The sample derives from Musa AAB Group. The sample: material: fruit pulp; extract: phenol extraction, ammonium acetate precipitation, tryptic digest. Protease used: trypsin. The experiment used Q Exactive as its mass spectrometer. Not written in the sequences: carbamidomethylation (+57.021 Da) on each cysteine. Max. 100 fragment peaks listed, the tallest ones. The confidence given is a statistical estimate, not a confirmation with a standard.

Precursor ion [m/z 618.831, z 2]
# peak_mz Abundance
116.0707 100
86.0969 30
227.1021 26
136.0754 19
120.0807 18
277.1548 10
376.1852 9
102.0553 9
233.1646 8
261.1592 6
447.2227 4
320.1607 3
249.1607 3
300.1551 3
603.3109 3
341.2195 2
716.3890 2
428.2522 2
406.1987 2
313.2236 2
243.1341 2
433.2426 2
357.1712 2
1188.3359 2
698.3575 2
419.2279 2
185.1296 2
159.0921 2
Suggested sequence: FLDAIGVYLEP (almost certain)
Elemental formula: C60H89N11O17 | Calculated mass: 1235.6438 Da | Bond coverage: 5 of 10 | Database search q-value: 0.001 | Measured neutral mass: 1235.647 Da
Fragment annotation:
  116.0707 y1
  86.0969 immonium L/I
  227.1021 y2-H2O
  136.0754 immonium Y
  120.0807 immonium F
  277.1548 int YL
  376.1852 b3
  102.0553 immonium E
  233.1646 a2
  261.1592 b2
  447.2227 b4
  320.1607 int GVY
  249.1607 int YL-CO
  300.1551 int LDA
  341.2195 int AIGV
  716.3890 b7
  406.1987 int YLE
  243.1341 int LE
  433.2426 int IGVY
  419.2279 a4
  185.1296 int AI